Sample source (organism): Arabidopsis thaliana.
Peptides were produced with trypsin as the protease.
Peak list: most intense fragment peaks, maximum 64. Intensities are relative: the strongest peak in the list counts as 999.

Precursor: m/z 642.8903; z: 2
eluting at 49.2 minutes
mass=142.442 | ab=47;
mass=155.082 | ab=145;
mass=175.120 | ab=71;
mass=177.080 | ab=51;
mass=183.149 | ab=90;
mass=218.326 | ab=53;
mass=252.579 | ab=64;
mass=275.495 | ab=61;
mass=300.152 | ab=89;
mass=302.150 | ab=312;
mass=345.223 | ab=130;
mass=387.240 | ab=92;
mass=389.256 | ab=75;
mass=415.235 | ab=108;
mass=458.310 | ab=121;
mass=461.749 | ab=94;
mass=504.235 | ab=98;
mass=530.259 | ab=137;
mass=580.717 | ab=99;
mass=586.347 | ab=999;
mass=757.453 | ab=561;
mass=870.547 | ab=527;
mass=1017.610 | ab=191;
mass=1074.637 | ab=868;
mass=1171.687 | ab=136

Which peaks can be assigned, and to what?
175.120 [y1], 345.223 [y3], 458.310 [y4], 757.453 [y7], 870.547 [y8], 1017.610 [y9], 1074.637 [y10], 1171.687 [y11], 586.347 [y11++], 415.235 [b4], 183.149 [a2], 387.240 [a4], 155.082 [internal PG], 302.150 [internal PGF], 530.259 [internal PGFLD]

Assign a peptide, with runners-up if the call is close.
LPGFLDAIIGIR (confidence 99%)

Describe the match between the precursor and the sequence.
Referenced to the computed m/z of 642.8874, the error is +4.6 ppm.

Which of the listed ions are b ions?
b4.

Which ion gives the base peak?
The peak at m/z 586.347 is assigned to y11++, which represents the last 11 residues (PGFLDAIIGIR), charge 2+.

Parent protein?
Trigger factor-like protein TIG, Chloroplastic (TIG, Q8S9L5), residues 312 to 323; it is shared, with other genes numbering 1.